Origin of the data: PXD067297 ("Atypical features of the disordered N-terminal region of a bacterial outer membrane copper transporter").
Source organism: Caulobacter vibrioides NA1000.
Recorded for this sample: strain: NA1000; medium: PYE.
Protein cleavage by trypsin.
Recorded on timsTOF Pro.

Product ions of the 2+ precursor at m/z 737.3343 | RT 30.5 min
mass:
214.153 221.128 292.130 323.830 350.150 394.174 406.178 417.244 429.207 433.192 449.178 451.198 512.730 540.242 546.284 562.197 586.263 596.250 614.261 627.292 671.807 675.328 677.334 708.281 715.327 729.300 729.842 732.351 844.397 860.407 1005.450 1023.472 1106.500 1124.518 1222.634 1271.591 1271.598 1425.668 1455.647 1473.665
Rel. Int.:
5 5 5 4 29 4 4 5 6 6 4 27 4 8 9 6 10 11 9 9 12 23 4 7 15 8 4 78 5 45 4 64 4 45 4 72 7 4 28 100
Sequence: MAFTYQGEELER
Assignment confidence: very strong
Could also be: none in contention
Modified residues: none
Molecular formula: C64H96N16O22S
Calculated monoisotopic mass: 1472.6606 Da
Backbone bonds with an ion: 9 of 11
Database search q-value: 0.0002
Protein: Enoyl-[acyl-carrier-protein] reductase [NADH] (fabI, A0A0H3CEH0)
Location: 44-55
Organism: Caulobacter vibrioides
Stretches of unproven order: L10-R12
Fragment matches:
* 292.130 = internal YQ
* 350.150 = b3
* 417.244 = y3
* 433.192 = b4-H2O
* 451.198 = b4
* 540.242 = internal FTYQ
* 546.284 = y4
* 586.263 = a5
* 596.250 = b5-H2O
* 614.261 = b5
* 627.292 = y10-H2O++
* 671.807 = y11++
* 675.328 = y5
* 715.327 = y6-NH3
* 732.351 = y6
* 860.407 = y7
* 1005.450 = y8-H2O
* 1023.472 = y8
* 1106.500 = y9-H2O
* 1124.518 = y9
* 1271.591 = y10
* 1473.665 = precursor